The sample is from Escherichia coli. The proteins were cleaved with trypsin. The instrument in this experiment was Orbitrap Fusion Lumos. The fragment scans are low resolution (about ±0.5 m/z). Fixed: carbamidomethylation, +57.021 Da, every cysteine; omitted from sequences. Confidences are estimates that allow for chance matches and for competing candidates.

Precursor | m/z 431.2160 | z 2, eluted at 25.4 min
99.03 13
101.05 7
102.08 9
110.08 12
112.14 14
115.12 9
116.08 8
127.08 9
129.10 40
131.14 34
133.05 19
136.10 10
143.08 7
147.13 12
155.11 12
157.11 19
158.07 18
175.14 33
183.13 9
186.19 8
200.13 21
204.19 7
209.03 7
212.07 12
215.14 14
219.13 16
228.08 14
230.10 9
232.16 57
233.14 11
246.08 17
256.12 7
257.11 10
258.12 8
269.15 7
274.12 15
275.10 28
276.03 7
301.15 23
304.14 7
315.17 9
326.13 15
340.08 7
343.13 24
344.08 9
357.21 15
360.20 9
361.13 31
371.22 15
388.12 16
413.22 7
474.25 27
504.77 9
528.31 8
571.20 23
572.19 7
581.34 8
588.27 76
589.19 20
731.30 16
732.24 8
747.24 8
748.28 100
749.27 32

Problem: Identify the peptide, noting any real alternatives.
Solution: ICNLEGR (prob. 99%)

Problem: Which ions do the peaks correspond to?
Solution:
748.28	y6
588.27	y5
232.16	y2
175.14	y1
749.27	y6 M+1
361.13	y3
474.25	y4
343.13	y3-H2O
589.19	y5 M+1
157.11	y1-H2O
246.08	a2
731.30	y6-NH3
388.12	b3
274.12	b2
360.20	a3
732.24	y6-NH3 M+1
256.12	b2-H2O

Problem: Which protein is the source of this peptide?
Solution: Glutamate 5-kinase (proB, P0A7B7), residues 315 to 321.